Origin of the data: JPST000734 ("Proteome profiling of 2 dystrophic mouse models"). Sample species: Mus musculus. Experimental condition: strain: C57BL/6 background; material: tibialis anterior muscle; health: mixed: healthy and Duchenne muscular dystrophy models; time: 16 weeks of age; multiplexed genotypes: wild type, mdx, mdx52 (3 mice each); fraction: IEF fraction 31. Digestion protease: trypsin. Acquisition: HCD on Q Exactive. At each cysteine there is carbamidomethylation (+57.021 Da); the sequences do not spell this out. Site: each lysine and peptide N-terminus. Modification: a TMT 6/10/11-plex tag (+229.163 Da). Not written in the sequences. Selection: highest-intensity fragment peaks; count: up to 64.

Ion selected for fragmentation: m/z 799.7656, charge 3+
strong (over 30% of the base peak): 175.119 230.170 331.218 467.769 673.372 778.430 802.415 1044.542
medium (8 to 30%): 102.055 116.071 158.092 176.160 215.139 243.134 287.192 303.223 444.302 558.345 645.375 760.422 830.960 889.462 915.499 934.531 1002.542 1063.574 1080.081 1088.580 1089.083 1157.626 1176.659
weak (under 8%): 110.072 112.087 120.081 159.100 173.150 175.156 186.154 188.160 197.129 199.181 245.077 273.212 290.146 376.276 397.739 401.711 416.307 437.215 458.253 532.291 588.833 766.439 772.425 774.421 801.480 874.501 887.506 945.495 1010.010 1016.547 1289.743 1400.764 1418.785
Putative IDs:
  TLNDELEIIEGM[+15.9949]KFDR: 99%
Modified residues: oxidation on M12
Monoisotopic mass: 2396.2663 Da
Bonds covered: 12 of 15
Protein: 60 kDa heat shock protein, mitochondrial (Hspd1, P63038)
Residues: 206-221
Protein's organism: Mus musculus
Measured neutral mass: 2396.275 Da
Stretches of unproven order: I9-M12
Peak assignments:
Imm-E: 102.055
Imm-R-NH3: 112.087
Imm-F: 120.081
y1-NH3: 158.092
y1: 175.119
int EL-CO: 215.139
whole tag: 230.170
int EL: 243.134
int DE: 245.077
y2: 290.146
a1: 303.223
b1: 331.218
y4++: 397.739
a2: 416.307
y3: 437.215
b2: 444.302
b3: 558.345
a4: 645.375
b4: 673.372
a5: 774.421
prec-CH4SO+++: 778.430
b5: 802.415
a6: 887.506
b6: 915.499
y6-CH4SO: 934.531
a7: 1016.547
b7: 1044.542
y7-CH4SO: 1063.574
b8: 1157.626
y8-CH4SO: 1176.659
y9-CH4SO: 1289.743
y10-CH4SO: 1418.785